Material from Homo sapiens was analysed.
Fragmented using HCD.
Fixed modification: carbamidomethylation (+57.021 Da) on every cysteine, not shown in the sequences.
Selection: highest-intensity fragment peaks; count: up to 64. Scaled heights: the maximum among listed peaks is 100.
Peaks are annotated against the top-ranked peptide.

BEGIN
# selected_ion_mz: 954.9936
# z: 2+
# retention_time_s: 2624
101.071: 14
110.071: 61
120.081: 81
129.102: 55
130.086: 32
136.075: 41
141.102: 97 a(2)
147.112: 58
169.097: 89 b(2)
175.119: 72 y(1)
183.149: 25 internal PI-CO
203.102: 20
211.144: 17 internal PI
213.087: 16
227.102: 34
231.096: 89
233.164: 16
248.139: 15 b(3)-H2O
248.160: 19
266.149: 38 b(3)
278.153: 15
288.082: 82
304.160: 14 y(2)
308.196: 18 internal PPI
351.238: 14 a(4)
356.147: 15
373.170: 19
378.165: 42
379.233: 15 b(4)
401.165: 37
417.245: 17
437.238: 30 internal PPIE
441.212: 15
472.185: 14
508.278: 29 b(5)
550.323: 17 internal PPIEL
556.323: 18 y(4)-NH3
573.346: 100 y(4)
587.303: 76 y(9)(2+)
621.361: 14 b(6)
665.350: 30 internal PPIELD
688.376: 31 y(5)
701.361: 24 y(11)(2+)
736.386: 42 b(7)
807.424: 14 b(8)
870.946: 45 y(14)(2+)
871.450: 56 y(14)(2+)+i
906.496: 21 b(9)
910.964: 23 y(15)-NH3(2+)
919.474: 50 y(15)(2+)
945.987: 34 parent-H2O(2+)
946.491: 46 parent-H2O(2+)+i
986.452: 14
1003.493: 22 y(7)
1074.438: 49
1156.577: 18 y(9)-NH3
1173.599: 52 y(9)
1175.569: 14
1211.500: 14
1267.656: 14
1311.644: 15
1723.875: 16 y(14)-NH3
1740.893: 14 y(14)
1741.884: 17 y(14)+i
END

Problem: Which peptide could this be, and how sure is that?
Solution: APPIELDAVWEDIRER (confidence 99%)

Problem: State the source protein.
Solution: Pre-mRNA-processing factor 40 homolog A (PRPF40A, O75400), residues 758 to 773.